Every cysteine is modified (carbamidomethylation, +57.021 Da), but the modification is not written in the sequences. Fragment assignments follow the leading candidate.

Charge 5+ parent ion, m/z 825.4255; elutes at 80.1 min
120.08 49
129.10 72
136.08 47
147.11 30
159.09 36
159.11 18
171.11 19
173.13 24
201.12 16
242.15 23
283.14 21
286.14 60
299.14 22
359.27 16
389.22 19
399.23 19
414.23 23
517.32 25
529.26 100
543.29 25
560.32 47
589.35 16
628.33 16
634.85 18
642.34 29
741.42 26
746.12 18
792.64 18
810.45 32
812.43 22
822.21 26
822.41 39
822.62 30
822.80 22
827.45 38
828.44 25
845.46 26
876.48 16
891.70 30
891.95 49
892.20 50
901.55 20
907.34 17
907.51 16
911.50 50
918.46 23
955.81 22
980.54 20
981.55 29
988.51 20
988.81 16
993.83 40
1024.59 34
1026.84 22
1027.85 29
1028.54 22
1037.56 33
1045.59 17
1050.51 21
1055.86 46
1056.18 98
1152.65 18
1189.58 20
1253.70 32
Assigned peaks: [(147.11, "y1"), (359.27, "y3"), (901.55, "y8"), (589.35, "y10^2"), (955.81, "y24^3"), (993.83, "y25^3"), (1026.84, "y26^3"), (1055.86, "y27^3"), (560.32, "b5"), (845.46, "b8"), (1045.59, "b10"), (129.10, "y1-18"), (642.34, "y6-18"), (543.29, "b5-17"), (827.45, "b8-18"), (828.44, "b8-17"), (414.23, "b8-18^2"), (1028.54, "b10-17"), (242.15, "int. GIA"), (286.14, "int. PTS"), (389.22, "int. GIAF"), (399.23, "int. PTSI"), (120.08, "immonium F"), (136.08, "immonium Y"), (1056.18, "y27^3+i")]
Top candidate: [+43.0058]-KGIAFPTSISVNNCVCHFSPLKSDQDYILKEGDLVK
ID confidence: good
PTMs: carbamylation on the N-terminus; Elemental formula: C182H288N48O57S2; Calculated mass: 4122.0554 Da; Error: +8.6 ppm; Stretches of unproven order: K1-F5, P6-S8, N13-D26, Y27-I28, L29-D33, L34-V35
Probable co-eluting peptide: RCDSDCLWVGLAGPQILPPCR [z=3] - y4 529.26, b7 907.34, y8 980.54, y9 1037.56

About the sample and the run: Sample: Homo sapiens. The sample: extract: whole proteome; method: triplex SILAC (light/medium/heavy), basic reversed-phase fractionation, Q Exactive; silac mix: light DMSO, medium lenalidomide 1 uM, heavy lenalidomide 10 uM; fraction: 21. Digestion was done with trypsin. Acquired with HCD fragmentation.